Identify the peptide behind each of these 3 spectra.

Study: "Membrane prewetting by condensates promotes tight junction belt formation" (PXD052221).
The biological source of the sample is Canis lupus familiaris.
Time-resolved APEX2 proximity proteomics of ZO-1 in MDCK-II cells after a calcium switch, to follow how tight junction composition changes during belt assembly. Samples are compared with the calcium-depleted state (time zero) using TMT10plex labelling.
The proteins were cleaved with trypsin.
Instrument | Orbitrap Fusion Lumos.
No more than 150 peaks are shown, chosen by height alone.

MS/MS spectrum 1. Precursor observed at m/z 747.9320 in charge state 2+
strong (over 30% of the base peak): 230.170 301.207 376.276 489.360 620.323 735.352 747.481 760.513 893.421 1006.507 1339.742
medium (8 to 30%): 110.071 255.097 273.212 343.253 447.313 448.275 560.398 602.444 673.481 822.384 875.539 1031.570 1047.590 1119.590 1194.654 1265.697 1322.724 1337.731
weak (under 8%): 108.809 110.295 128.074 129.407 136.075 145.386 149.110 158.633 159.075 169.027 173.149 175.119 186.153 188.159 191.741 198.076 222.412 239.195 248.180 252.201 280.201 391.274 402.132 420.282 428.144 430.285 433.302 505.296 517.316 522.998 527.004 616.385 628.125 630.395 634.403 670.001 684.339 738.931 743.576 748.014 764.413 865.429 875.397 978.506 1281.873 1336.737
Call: [TMT6plex]-AFGDDSALLK[TMT6plex], 0.99
Precursor neutral mass: 1493.849 Da
What each peak is: y1 at 376.276 | y2 at 489.360 | y3 at 602.444 | y4 at 673.481 | y5 at 760.513 | y6 at 875.539 | y8 at 1047.590 | y9 at 1194.654 | b1 at 301.207 | b2 at 448.275 | b3 at 505.296 | b4 at 620.323 | b5 at 735.352 | b6 at 822.384 | b7 at 893.421 | b8 at 1006.507 | b9 at 1119.590 | a1 at 273.212 | a2 at 420.282 | a7 at 865.429 | a8 at 978.506 | parent-H2O++ at 738.931 | int SA at 159.075 | whole tag at 230.170

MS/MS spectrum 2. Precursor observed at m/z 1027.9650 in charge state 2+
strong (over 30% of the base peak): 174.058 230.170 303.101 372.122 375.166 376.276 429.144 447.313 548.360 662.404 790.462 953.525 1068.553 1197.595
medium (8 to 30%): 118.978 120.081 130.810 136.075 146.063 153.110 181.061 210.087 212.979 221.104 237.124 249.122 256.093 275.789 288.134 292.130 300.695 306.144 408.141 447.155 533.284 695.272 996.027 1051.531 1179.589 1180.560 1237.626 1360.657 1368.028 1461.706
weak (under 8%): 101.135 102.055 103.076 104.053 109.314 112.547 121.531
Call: [Acetyl]-MESGFTYEDYQNTAK[TMT6plex], 0.99
Precursor neutral mass: 2053.915 Da
What each peak is: y1 at 376.276 | y2 at 447.313 | y3 at 548.360 | y4 at 662.404 | y5 at 790.462 | y6 at 953.525 | y7 at 1068.553 | y8 at 1197.595 | y9 at 1360.657 | y10 at 1461.706 | b1 at 174.058 | b2 at 303.101 | b4 at 447.155 | b6 at 695.272 | y7-NH3 at 1051.531 | y8-H2O at 1179.589 | y8-NH3 at 1180.560 | b3-H2O at 372.122 | b4-H2O at 429.144 | a1 at 146.063 | int FT at 249.122 | int GFT-H2O at 288.134 | int YQ at 292.130 | int GFT at 306.144 | int YED at 408.141 | imm. E at 102.055 | imm. M at 104.053 | imm. F at 120.081 | imm. Y at 136.075 | whole tag at 230.170

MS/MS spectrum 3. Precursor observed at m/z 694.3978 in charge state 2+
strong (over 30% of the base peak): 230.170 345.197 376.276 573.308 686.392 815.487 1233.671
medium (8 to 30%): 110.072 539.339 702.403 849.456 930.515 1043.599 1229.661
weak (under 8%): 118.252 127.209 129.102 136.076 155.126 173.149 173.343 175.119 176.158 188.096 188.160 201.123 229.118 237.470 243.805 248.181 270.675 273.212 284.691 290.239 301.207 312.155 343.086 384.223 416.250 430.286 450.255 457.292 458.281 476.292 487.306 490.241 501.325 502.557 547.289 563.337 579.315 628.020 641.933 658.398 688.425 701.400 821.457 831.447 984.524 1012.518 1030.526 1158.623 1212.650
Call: [TMT6plex]-DLDIYYK[TMT6plex], 0.99
Precursor neutral mass: 1386.781 Da
What each peak is: y1 at 376.276 | y2 at 539.339 | y3 at 702.403 | y4 at 815.487 | y5 at 930.515 | y6 at 1043.599 | b1 at 345.197 | b2 at 458.281 | b3 at 573.308 | b4 at 686.392 | b5 at 849.456 | b6 at 1012.518 | b5-H2O at 831.447 | a2 at 430.286 | a4 at 658.398 | a5 at 821.457 | a6 at 984.524 | int LD-CO at 201.123 | int LD at 229.118 | imm. Y at 136.076 | whole tag at 230.170